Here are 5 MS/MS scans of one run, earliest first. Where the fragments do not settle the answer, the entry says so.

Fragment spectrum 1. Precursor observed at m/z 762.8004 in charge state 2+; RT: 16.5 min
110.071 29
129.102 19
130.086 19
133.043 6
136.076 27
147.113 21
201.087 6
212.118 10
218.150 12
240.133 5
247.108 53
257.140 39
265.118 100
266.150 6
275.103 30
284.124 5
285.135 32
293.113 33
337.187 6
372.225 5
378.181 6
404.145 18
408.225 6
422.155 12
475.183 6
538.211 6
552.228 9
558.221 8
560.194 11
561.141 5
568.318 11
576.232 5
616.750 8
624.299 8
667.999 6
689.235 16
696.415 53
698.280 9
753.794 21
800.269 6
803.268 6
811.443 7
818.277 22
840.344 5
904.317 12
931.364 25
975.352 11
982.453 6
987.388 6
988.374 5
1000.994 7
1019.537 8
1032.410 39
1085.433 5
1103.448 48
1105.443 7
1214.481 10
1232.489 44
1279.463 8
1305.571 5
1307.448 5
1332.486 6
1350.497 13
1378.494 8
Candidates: {"EYEATLEEC[+57.0215]C[+57.0215]AK + a sodium ion in place of a proton (+21.982 Da) (site open)": 0.90}
Fragment assignments:
y1-H2O 129.102
y1-NH3 130.086
imm(C(cam)) 133.043
imm(Y) 136.076
y1 147.113
internal EA 201.087
y2 218.150
a2 265.118
b2-H2O 275.103
b2 293.113
y3 378.181
b3-H2O 404.145
b3 422.155
b4-H2O 475.183
y4 538.211
y9^2 552.228
b5-H2O 576.232
y10^2 616.750
y5 689.235
y11^2 698.280
prec-H2O^2 753.794
y6-H2O 800.269
y6 818.277
y7 931.364
b8 987.388
y8 1032.410
y9-H2O 1085.433
y9 1103.448
y10-H2O 1214.481
y10 1232.489
a10 1279.463
b10 1307.448
a11 1350.497
b11 1378.494

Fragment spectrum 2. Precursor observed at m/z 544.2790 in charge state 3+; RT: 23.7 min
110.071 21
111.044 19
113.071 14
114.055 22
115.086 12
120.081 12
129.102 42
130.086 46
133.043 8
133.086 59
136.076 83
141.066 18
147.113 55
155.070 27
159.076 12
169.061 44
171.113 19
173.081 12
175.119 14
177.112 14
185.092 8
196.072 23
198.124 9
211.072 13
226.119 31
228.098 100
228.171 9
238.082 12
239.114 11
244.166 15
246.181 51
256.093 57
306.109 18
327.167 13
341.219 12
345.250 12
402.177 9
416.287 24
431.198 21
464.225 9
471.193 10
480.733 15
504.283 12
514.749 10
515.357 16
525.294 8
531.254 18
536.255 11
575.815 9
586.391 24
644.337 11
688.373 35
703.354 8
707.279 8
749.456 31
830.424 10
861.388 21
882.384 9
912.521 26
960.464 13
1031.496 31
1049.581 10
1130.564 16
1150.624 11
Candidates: {"[+26.0157]-DNPQTHYYAVAVVK": 0.80}
Fragment assignments:
imm(H) 110.071
a1 114.055
y1-H2O 129.102
y1-NH3 130.086
imm(Y) 136.076
y1 147.113
internal AV 171.113
internal PQ-CO 198.124
internal PQ 226.119
a2 228.098
y2-H2O 228.171
b2-H2O 238.082
internal TH 239.114
y2 246.181
b2 256.093
internal PQT 327.167
internal AVAV 341.219
y3 345.250
internal THY 402.177
y4 416.287
internal PQTH 464.225
y5 515.357
y9^2 525.294
y10^2 575.815
y6 586.391
y12^2 688.373
y7 749.456
b7 882.384
y8 912.521
y9 1049.581
y10 1150.624

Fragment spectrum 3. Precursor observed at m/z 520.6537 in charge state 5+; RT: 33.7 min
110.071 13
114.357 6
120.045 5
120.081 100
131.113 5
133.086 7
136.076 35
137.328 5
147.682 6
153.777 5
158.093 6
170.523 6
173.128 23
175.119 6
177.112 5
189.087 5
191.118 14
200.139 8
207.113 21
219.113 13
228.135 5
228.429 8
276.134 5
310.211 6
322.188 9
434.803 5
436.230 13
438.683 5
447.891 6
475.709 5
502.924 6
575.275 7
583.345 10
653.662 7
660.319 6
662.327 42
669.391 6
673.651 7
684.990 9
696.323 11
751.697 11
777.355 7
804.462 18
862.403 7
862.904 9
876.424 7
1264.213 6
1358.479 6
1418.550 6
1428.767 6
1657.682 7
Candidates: {"GAFASLSELHC[+57.0215]DKLH[+57.0215]VDPENFR": 0.15, "GAFASLSELH[+57.0215]C[+57.0215]DKLHVDPENFR": 0.15, "GAFASLSELHC[+57.0215]D[+57.0215]KLHVDPENFR": 0.05, "GAFASLSELHC[+57.0215]DK[+57.0215]LHVDPENFR": 0.05}
Too few site-determining ions to place the modification firmly.
Fragment assignments, taking the likeliest candidate:
imm(H) 110.071
imm(F) 120.081
y1-NH3 158.093
y1 175.119
internal AF-CO 191.118
internal AF 219.113
b3 276.134
y2 322.188
y3 436.230
b15^3 575.275
y5 662.327
y16^3 684.990
y18^3 751.697
y6 777.355
y7 876.424

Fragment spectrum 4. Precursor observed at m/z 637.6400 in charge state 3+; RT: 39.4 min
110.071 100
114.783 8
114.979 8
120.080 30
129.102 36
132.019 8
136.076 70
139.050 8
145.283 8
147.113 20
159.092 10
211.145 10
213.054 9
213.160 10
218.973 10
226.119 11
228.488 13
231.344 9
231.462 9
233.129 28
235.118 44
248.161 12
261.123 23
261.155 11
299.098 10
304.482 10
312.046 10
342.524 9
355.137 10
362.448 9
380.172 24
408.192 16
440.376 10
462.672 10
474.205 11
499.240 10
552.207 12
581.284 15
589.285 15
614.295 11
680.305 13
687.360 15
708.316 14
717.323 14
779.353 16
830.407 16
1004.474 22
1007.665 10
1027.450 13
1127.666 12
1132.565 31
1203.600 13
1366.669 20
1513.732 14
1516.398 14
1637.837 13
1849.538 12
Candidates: {"HPYFYAPELLYYANK with a sodium ion in place of a proton (+21.982 Da); the site is not settled": 0.90}
Fragment assignments:
imm(H) 110.071
imm(F) 120.080
y1-H2O 129.102
imm(Y) 136.076
y1 147.113
internal PY-CO 233.129
b2 235.118
internal PY 261.123
y2 261.155
b3-H2O 380.172
internal PYF 408.192
internal YFY 474.205
b5 708.316
b6 779.353
y9 1132.565
y10 1203.600
y11 1366.669
y12 1513.732

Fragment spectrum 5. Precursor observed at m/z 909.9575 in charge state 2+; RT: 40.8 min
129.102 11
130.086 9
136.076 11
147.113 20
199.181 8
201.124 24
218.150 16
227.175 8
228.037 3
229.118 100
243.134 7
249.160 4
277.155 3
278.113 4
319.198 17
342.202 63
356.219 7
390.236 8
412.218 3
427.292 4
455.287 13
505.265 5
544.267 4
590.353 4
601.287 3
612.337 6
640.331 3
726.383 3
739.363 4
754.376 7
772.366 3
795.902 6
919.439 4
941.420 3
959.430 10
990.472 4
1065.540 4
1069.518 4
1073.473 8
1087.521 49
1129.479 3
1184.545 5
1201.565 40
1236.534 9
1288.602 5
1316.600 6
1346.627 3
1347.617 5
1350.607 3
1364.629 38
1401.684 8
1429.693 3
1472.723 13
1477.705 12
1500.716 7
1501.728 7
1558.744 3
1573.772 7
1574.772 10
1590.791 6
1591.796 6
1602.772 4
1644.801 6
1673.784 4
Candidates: not identified

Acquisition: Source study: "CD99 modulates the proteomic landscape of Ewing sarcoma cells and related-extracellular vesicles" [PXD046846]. Taxonomy: Homo sapiens. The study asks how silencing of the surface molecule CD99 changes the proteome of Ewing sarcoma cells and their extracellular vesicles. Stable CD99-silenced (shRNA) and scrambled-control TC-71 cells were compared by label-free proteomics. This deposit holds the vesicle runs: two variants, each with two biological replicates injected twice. Vesicles precipitated from 24 h conditioned medium (vesicle-depleted serum) with ExoQuick-TC, desalted, RIPA lysis, acetone precipitation, reduction/alkylation, trypsin digestion; C18 UHPLC, Q Exactive Plus, positive mode, data-dependent top 10 HCD, label-free MaxQuant quantification. The sample: strain: TC-71; material: extracellular vesicles from cell culture medium; health: Ewing sarcoma; medium: IMDM with 10% vesicle-depleted fetal bovine serum; time: 24 h conditioning; extract: RIPA lysate, tryptic digest. For digestion, trypsin was used.